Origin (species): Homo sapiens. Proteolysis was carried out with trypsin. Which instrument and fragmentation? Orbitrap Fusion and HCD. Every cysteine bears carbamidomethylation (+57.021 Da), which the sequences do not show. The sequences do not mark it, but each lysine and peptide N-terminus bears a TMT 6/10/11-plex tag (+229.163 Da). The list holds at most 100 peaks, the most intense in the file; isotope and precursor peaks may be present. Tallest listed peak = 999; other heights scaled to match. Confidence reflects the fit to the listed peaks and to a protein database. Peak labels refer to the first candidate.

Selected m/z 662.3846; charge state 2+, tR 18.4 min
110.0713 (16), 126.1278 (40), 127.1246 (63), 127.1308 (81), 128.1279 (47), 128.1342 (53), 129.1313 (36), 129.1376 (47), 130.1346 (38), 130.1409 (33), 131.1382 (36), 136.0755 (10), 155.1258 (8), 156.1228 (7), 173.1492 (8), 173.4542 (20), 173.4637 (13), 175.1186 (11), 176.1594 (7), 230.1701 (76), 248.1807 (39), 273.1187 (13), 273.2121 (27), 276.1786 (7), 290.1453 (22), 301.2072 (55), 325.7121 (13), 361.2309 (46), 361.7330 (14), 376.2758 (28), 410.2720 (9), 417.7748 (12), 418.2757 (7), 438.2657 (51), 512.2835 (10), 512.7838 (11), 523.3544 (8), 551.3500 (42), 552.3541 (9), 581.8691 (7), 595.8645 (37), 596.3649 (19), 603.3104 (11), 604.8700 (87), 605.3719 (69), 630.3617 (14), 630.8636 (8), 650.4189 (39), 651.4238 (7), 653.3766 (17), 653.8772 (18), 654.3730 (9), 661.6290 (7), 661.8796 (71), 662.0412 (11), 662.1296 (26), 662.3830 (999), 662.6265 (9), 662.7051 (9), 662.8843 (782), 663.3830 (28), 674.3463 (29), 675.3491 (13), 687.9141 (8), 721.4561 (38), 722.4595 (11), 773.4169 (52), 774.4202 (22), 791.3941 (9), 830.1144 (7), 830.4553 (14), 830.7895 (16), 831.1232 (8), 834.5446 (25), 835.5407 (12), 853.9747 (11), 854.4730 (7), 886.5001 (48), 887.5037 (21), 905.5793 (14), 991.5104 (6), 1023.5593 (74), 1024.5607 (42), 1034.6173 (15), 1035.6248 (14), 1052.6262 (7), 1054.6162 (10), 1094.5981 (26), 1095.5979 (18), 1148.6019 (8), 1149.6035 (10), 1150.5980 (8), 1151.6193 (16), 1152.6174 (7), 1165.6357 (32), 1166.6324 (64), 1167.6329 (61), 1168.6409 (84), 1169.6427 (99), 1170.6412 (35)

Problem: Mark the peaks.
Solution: 662.3830 (precursor^2), 662.8843 (precursor^2 13C), 127.1308 (reporter ion), 230.1701 (tag ion), 1023.5593 (y9), 127.1246 (reporter ion), 301.2072 (b1), 128.1342 (reporter ion), 773.4169 (y7), 438.2657 (b2), 886.5001 (y8), 129.1376 (reporter ion), 128.1279 (reporter ion), 361.2309 (b5^2), 551.3500 (b3), 1024.5607 (y9 13C), 126.1278 (reporter ion), 650.4189 (b4), 721.4561 (b5), 130.1346 (reporter ion), 595.8645 (b9^2), 131.1382 (reporter ion), 129.1313 (reporter ion), 130.1409 (reporter ion), 674.3463 (y6), 663.3830 (precursor^2 13C2), 273.2121 (a1), 834.5446 (b6), 774.4202 (y7 13C), 290.1453 (y2), 887.5037 (y8 13C), 596.3649 (b9^2 13C), 653.8772 (precursor-18^2 13C), 653.3766 (precursor-18^2), 110.0713 (imm H), 1034.6173 (b8), 905.5793 (b7), 361.7330 (b5^2 13C), 1035.6248 (b8 13C), 675.3491 (y6 13C), 273.1187 (y2-17), 835.5407 (b6 13C), 417.7748 (b6^2), 512.7838 (y9^2 13C), 722.4595 (b5 13C), 603.3104 (y5), 512.2835 (y9^2), 654.3730 (precursor-18^2 13C2), 552.3541 (b3 13C), 410.2720 (a2), 523.3544 (a3), 418.2757 (b6^2 13C), 651.4238 (b4 13C)

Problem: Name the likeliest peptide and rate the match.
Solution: {"AHLVALAERD": 0.99}